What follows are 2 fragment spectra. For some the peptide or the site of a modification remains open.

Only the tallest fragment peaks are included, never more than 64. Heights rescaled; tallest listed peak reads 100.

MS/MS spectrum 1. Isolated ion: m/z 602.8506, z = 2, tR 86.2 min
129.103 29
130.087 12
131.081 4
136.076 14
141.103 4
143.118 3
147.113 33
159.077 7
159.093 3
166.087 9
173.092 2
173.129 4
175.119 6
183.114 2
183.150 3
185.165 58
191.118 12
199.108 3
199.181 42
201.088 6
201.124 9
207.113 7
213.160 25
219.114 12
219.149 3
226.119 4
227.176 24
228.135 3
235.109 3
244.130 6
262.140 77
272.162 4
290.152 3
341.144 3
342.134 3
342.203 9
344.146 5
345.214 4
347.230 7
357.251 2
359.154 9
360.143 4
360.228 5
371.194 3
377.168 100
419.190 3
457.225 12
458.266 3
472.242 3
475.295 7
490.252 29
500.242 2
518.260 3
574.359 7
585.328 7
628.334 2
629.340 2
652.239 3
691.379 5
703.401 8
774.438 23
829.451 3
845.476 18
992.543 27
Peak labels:
a2+: 185.17
y1+: 147.11
y1-H2O+: 129.10
y9+: 992.54
b2+: 213.16
y7+: 774.44
y8+: 845.48
y1-NH3+: 130.09
y6+: 703.40
y5+: 574.36
y3+: 347.23
b3+: 360.23
y4-NH3+: 458.27
internal-FAA: 290.15
internal-AAEV: 371.19
Hits:
1. LVFAAEVQSLK (medium)

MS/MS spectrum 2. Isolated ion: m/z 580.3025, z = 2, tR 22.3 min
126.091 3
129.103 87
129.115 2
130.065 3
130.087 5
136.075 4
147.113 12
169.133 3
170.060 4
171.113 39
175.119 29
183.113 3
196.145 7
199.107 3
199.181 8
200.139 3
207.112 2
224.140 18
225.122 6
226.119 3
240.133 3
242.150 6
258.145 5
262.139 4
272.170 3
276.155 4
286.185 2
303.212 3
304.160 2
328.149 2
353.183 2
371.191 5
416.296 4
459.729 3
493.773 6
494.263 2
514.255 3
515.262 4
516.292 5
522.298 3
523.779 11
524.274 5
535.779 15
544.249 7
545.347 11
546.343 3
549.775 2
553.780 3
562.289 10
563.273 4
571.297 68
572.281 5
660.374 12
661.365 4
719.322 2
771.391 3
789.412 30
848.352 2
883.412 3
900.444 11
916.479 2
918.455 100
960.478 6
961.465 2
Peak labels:
y7+: 918.46
precursor-H2O++: 571.30
y6+: 789.41
y1+: 175.12
b2-H2O+: 224.14
y5+: 660.37
y8++: 523.78
y4+: 545.35
y7-H2O+: 900.44
b2-NH3+: 225.12
b2+: 242.15
internal-KE: 258.15
b3+: 371.19
y8-NH3++: 515.26
y3+: 416.30
internal-KE-H2O: 240.13
y6-H2O+: 771.39
y2+: 303.21
y7++: 459.73
b3-H2O+: 353.18
R immonium: 129.12
y2-NH3+: 286.19
Hits:
1. (+42.01)-AKEEDELKR (medium)

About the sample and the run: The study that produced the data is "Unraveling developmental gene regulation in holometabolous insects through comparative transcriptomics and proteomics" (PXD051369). The sample was sourced from Bombyx mori. The sample: material: whole animal; time: pupa, day 3 post-pupation; stage: pupa. Protein digestion was performed with trypsin. Mass spectrometer: Orbitrap Exploris 480. Fragmentation method: HCD.